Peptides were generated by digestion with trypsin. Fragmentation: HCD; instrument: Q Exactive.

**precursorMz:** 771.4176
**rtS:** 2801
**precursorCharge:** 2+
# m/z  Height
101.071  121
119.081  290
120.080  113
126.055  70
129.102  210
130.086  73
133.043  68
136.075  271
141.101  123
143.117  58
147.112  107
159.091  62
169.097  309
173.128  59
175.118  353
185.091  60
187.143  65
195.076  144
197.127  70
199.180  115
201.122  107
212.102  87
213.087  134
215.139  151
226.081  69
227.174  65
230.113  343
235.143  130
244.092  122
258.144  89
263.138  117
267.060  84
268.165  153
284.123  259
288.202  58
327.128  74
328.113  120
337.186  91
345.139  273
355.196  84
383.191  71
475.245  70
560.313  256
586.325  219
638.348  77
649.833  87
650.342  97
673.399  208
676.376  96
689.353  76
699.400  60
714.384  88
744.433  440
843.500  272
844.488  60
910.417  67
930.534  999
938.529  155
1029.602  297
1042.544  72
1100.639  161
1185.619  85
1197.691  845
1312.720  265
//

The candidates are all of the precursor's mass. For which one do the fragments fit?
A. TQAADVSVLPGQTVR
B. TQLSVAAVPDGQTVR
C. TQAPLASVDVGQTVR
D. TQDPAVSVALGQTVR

Candidate D.

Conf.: 99%
Peak annotations: 930.534 -> y9; 1197.691 -> y12; 744.433 -> y7; 175.118 -> y1; 230.113 -> b2; 169.097 -> PA internal; 1029.602 -> y10; 345.139 -> b3; 843.500 -> y8; 1312.720 -> y13; 284.123 -> DPA internal; 560.313 -> y5; 673.399 -> y6; 1100.639 -> y11; 268.165 -> PAV internal; 213.087 -> b2-NH3; 141.101 -> PA-CO internal; 244.092 -> QD internal; 101.071 -> imm Q; 328.113 -> b3-NH3; 201.122 -> TV internal; 258.144 -> AVS internal; 212.102 -> b2-H2O; 355.196 -> PAVS internal; 327.128 -> b3-H2O; 383.191 -> DPAV internal; 173.128 -> TV-CO internal